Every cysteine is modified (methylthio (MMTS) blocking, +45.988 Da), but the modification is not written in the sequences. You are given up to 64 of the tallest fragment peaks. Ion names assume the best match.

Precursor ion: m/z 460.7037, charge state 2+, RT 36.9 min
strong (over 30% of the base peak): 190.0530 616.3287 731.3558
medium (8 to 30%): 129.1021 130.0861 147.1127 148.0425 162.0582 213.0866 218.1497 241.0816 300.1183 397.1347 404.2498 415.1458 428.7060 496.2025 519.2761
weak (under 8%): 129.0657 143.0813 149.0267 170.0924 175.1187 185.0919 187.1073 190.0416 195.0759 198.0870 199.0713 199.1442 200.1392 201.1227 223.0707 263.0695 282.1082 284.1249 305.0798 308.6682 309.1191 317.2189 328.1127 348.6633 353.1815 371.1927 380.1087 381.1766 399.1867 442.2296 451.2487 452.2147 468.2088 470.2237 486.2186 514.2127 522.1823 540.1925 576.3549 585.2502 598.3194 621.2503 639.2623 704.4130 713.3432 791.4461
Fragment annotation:
147.1127: y(1) +K
218.1497: y(2) +A
317.2189: y(3) +V
404.2498: y(4) +S
519.2761: y(5) +D
616.3287: y(6) +P
308.6682: y(6)(2+)
731.3558: y(7) +D
190.0530: b(1) +[+42.0106]-M[+15.9949]
305.0798: b(2) +D
129.1021: y(1)-H2O
130.0861: y(1)-NH3
200.1392: y(2)-H2O
201.1227: y(2)-NH3
598.3194: y(6)-H2O
713.3432: y(7)-H2O
241.0816: b(2)-CH4SO
540.1925: b(5)-CH4SO
639.2623: b(6)-CH4SO
162.0582: a(1)
428.7060: precursor-CH4SO(2+)
185.0919: DP-CO internal
187.1073: SV internal
213.0866: DP internal
282.1082: PDS-H2O internal
300.1183: PDS internal
328.1127: DPD internal
399.1867: PDSV internal
415.1458: DPDS internal
470.2237: PDSVA internal
Possible sequences:
1. [+42.0106]-M[+15.9949]DPDSVAK - 0.99
Formula: C37H61N9O16S | Error: -3.1 ppm | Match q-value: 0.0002 | Neutral mass: 919.393 Da | Stretches of unproven order: none

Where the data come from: Sample species: Marchantia polymorpha. Peptides were produced with trypsin as the protease. For these measurements the instrument was Orbitrap Exploris 480 and fragmentation was done by HCD.